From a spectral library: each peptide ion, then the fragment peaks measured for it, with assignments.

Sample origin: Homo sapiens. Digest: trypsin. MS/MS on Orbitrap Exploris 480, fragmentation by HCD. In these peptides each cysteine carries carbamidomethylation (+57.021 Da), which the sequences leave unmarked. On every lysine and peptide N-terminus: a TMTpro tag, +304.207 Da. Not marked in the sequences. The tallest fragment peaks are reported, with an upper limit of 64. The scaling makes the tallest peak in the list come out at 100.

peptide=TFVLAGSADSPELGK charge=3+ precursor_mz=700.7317
110.071=7
120.080=15 "Imm-F"
136.075=13
157.133=4 "internal-LA-CO"
159.076=6 "internal-SA"
159.091=9
175.119=12
185.092=5 "internal-SP"
185.128=7 "internal-LA"
198.087=11 "internal-AGS-H2O"
199.107=23 "internal-PE-CO"
203.066=5 "internal-DS"
216.097=4 "internal-AGS"
227.102=43 "internal-PE"
230.170=15
232.177=5
242.150=6 "internal-LAG"
245.076=4
274.103=6 "internal-SAD"
305.214=22 "tag ion"
314.134=7 "internal-SPE"
321.209=6
323.225=8
331.125=5 "internal-GSAD"
376.250=4
377.254=4
383.245=23
388.287=5
402.163=4
406.261=11 "b1"
418.297=7
418.762=16
424.264=18 "y5^2"
447.273=7
451.319=29 "y1"
507.339=7
508.340=100 "y2"
553.330=26 "b2"
579.378=5
603.378=8
620.422=6
621.424=54 "y3"
624.402=10 "a3"
642.882=4
651.399=7
652.397=87 "b3"
716.461=6
750.468=16 "y4"
764.476=5
765.481=76 "b4"
836.518=35 "b5"
839.458=4 "y14-NH3^2"
847.518=41 "y5"
893.539=21 "b6"
934.551=9 "y6"
962.562=7 "b7-H2O"
980.571=9 "b7"
1033.599=5 "b8-H2O"
1049.577=7 "y7"
1051.610=5 "b8"
1166.635=13 "b9"
1225.679=4 "a10"
1235.663=4 "b10-H2O"
1253.662=10 "b10"
Posterior probability: 99%